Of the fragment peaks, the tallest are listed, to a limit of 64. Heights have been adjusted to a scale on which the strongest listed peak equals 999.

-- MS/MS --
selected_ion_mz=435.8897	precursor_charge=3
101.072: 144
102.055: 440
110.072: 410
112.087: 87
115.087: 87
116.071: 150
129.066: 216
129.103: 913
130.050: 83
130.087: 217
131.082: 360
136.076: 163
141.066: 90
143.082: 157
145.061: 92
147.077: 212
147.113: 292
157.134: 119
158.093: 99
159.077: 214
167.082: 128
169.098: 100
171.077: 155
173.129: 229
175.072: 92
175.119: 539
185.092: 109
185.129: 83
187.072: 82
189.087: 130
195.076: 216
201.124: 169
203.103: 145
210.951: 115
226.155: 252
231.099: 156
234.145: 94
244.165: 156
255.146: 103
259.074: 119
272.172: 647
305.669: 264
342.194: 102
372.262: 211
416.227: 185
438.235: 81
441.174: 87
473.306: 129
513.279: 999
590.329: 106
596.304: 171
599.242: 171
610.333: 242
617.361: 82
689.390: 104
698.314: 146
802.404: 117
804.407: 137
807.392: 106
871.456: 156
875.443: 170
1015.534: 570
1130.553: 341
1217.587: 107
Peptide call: LSTEADTDTPKK
Reliability: very likely
Other candidates: none found
Mods: none | Precursor error: +1.0 ppm | Cleavages seen: 7 of 11 | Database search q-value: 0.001 | Protein's organism: Homo sapiens | Precursor neutral mass: 1304.647 Da
Matched peaks: 102.06 [immonium E] | 129.10 [y1-H2O] | 130.09 [y1-NH3] | 147.11 [y1] | 173.13 [a2] | 201.12 [b2] | 372.26 [y3] | 438.24 [y8(2+)] | 473.31 [y4] | 689.39 [y6] | 804.41 [y7] | 875.44 [y8]

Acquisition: This one is from Homo sapiens. Experimental condition: strain: HCT116 RAD21-mAID-mClover OsTIR1; material: chromatin-bound protein immunoprecipitate. The digestion used trypsin. Mass spectrometer used: Q Exactive. Peaks come from MaxQuant's processed lists, in which most multiply charged fragments are given as 1+.